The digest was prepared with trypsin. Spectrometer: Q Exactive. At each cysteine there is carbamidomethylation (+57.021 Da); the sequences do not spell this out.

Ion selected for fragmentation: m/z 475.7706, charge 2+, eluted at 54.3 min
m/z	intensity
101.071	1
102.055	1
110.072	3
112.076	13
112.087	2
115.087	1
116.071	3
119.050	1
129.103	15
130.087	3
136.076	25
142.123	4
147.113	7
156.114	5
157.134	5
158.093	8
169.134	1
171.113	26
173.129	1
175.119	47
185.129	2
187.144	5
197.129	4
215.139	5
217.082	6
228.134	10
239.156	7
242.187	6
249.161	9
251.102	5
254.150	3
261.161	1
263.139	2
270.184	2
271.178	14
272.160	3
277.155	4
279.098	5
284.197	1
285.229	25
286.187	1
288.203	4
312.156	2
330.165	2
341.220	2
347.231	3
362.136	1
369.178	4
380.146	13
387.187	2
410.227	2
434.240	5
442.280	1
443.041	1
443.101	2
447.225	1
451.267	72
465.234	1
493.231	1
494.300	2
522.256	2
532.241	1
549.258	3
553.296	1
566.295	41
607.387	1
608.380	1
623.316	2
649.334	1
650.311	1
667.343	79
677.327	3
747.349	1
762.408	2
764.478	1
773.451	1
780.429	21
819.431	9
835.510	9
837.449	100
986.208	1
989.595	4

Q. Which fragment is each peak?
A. 837.449 is y7+, 667.343 is y5+, 451.267 is y3+, 175.119 is y1+, 566.295 is y4+, 171.113 is b2+, 136.076 is immonium Y, 780.429 is y6+, 271.178 is y2-NH3+, 380.146 is internal-TDY, 249.161 is internal-YI-CO, 819.431 is y7-H2O+, 158.093 is y1-NH3+, 217.082 is internal-TD, 279.098 is internal-DY, 434.240 is y3-NH3+, 187.144 is internal-LT-CO, 251.102 is internal-DY-CO, 215.139 is internal-LT, 288.203 is y2+, 277.155 is internal-YI, 197.129 is internal-LT-H2O, 254.150 is internal-GLT-H2O, 272.160 is internal-GLT, 330.165 is internal-LTD, 410.227 is y7-H2O++, 312.156 is internal-LTD-H2O, 387.187 is internal-GLTD, 112.087 is immonium R-NH3, 650.311 is y5-NH3+, 493.231 is internal-LTDY, 362.136 is internal-TDY-H2O, 649.334 is y5-H2O+, 284.197 is b3+

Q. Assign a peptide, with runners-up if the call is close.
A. LGLTDYIR, very high

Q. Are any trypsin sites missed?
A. It has none.

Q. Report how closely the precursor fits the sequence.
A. The m/z should be 475.7689 in theory, so the error is +3.5 ppm.